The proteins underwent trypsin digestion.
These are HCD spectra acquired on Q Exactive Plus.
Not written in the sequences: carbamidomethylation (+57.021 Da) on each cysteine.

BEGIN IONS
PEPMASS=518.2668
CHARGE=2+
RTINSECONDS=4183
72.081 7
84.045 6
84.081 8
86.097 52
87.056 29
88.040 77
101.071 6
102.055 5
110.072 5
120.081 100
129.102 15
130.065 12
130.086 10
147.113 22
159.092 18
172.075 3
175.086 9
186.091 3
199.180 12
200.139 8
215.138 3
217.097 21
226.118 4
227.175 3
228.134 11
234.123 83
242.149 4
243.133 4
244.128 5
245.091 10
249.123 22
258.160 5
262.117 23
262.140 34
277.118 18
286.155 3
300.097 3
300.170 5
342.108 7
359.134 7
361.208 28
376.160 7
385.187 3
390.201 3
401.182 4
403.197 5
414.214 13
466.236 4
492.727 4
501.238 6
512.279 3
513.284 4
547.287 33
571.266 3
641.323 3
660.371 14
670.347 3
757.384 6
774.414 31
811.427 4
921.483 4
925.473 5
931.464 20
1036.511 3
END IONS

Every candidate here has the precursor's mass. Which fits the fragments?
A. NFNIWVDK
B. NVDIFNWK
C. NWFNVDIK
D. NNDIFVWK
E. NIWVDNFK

Answer: A

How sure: high
Peak labels: 120.081 (Imm-F), 234.123 (a2), 88.040 (Imm-D), 86.097 (Imm-L/I), 262.140 (y2), 547.287 (y4), 774.414 (y6), 87.056 (a1), 361.208 (y3), 262.117 (b2), 147.113 (y1), 159.092 (Imm-W), 129.102 (y1-H2O), 660.371 (y5), 414.214 (internal NIW), 228.134 (internal NI), 245.091 (b2-NH3), 130.086 (y1-NH3), 200.139 (internal NI-CO), 84.081 (Imm-K-NH3), 376.160 (b3), 72.081 (Imm-V), 359.134 (b3-NH3), 757.384 (y6-NH3), 300.170 (internal IW), 244.128 (y2-H2O), 258.160 (internal WV-CO), 401.182 (internal WVD), 513.284 (internal NIWV), 921.483 (y7), 286.155 (internal WV)